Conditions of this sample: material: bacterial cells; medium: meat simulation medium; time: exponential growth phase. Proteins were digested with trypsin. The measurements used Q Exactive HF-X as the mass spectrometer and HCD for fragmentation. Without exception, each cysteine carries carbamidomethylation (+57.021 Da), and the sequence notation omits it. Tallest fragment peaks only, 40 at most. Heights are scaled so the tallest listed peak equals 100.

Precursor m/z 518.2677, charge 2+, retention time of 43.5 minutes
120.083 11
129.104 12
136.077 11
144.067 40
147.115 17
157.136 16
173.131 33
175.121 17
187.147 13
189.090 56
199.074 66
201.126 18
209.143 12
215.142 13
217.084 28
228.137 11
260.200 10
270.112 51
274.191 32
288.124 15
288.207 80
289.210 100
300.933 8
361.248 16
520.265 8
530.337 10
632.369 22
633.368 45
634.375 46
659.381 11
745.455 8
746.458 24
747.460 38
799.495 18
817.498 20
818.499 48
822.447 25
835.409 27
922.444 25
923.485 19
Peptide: LSSDLMDVR
Match confidence: 90%
Molecular formula: C42H74N12O16S; Mass error: +13.7 ppm; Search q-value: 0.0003; Protein's organism: Carnobacterium maltaromaticum; Observed mass: 1034.521 Da; Stretches of unproven order: S3-L5, M6-D7
Fragment matches: 173.131 [a2], 175.121 [y1], 201.126 [b2], 274.191 [y2], 520.265 [y4], 835.409 [y7], 922.444 [y8]
Likely interfering peptide: DTAIDGVTIK, charge 2, m/z 516.79; its peaks: 147.115 [y1], 217.084 [b2], 260.200 [y2], 288.124 [b3], 361.248 [y3], 632.369 [y6], 745.455 [y7]